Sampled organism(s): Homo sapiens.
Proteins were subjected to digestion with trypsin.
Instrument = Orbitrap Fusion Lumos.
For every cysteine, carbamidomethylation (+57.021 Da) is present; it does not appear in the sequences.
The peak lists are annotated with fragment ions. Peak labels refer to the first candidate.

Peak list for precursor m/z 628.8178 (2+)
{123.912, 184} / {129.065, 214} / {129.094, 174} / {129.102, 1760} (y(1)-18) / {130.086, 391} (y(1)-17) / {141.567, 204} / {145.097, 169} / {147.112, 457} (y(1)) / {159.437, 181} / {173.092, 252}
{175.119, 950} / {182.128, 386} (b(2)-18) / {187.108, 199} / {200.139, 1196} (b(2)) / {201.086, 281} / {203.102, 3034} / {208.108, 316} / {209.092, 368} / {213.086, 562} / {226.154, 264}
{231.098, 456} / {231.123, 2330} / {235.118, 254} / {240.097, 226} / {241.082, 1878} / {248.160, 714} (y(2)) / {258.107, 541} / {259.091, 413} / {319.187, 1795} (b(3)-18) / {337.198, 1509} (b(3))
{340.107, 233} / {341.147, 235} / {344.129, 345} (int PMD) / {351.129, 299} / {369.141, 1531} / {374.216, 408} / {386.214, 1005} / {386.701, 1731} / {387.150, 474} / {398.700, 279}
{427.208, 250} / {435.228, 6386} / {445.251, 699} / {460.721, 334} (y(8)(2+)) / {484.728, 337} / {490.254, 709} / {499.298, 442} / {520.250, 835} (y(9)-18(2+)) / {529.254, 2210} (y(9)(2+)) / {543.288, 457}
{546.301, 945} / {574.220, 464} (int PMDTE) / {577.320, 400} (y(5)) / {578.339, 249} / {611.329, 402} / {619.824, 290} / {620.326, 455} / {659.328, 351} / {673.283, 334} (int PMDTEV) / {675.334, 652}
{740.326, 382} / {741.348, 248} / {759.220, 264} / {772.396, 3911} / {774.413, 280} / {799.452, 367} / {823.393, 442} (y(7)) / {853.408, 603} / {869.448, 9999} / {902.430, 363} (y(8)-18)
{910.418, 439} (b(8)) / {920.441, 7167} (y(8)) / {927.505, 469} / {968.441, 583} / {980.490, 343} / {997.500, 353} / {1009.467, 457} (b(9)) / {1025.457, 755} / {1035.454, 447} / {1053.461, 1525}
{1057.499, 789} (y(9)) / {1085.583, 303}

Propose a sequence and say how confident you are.
AKHPMDTEVTK
P(correct): 99%
Likely co-fragmented peptide: CENGHCIPNR (2+, m/z 628.77): 175.119 (y(1)) | 386.214 (y(3)) | 499.298 (y(4)) | 659.328 (y(5)) | 853.408 (y(7))